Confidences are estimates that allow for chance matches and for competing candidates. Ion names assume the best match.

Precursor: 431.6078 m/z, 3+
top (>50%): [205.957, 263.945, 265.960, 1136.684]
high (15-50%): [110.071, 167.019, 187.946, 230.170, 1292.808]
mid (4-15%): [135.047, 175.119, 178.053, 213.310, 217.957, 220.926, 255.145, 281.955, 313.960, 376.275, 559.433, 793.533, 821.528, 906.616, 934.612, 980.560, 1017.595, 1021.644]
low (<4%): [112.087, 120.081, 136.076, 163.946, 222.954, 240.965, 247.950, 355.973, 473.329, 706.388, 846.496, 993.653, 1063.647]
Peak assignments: y1 +R = 175.119 | y6 = 706.388 | b3 +[TMT6plex]-K[TMT6plex]SF = 821.528 | b4 +L = 934.612 | b5 +S = 1021.644 | y2-NH3 = 255.145 | a1 = 559.433 | a3 = 793.533 | a4 = 906.616 | a5 = 993.653 | p = 1292.808 | immonium R-NH3 = 112.087 | immonium F = 120.081 | whole tag = 230.170
Assignment: [TMT6plex]-K[TMT6plex]SFLSPR
Chance of being right: 90%
Not ruled out: none close
Monoisotopic mass: 1291.8018 Da
Backbone bonds with an ion: 5 of 6
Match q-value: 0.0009
From protein: Leucine--tRNA ligase, mitochondrial (LARS2, Q15031)
Position in protein: 887-893
Precursor neutral mass: 1291.802 Da
Order not shown by the fragments: S2-F3

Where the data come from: Source organism: Homo sapiens. Sample conditions: material: esophageal biopsy; multiplexed: Barrett's esophagus, paired adjacent normal and non-Barrett's control biopsies. Protease: trypsin. The peptides were measured on Q Exactive HF-X. These are deconvoluted peaks, so an ion of higher charge, the precursor included, can appear at its 1+ m/z.